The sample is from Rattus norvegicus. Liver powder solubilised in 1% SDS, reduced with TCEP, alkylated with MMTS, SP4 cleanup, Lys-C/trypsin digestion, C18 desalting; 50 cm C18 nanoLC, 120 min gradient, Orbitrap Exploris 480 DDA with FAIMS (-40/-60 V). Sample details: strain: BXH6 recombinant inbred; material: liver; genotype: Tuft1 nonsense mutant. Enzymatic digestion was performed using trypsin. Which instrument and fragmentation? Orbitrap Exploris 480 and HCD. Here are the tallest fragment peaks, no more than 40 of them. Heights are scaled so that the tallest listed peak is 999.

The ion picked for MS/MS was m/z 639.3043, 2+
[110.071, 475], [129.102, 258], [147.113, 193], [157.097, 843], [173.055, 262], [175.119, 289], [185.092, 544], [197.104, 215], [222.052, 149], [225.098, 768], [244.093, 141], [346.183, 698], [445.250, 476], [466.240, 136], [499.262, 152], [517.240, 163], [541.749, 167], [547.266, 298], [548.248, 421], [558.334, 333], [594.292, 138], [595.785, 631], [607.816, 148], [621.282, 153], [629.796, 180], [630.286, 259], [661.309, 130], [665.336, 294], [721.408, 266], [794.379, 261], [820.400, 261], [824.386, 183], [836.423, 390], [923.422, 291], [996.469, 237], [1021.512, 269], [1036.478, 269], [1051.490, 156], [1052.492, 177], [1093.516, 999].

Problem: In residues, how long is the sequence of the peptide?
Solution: The peptide is 12 residues long.

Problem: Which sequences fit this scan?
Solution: SPPTAYNSPTDK
Probability: 99%

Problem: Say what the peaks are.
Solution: 129.102 -> y1-H2O; 147.113 -> y1; 157.097 -> a2; 185.092 -> b2; 547.266 -> y5; 595.785 -> y11++; 630.286 -> p-H2O++; 661.309 -> y6; 824.386 -> y7; 996.469 -> y9; 1093.516 -> y10
Probably co-isolated: LDQEEAQYQR [z=2] - 175.119 -> y1; 466.240 -> y3; 665.336 -> y5; 794.379 -> y6; 923.422 -> y7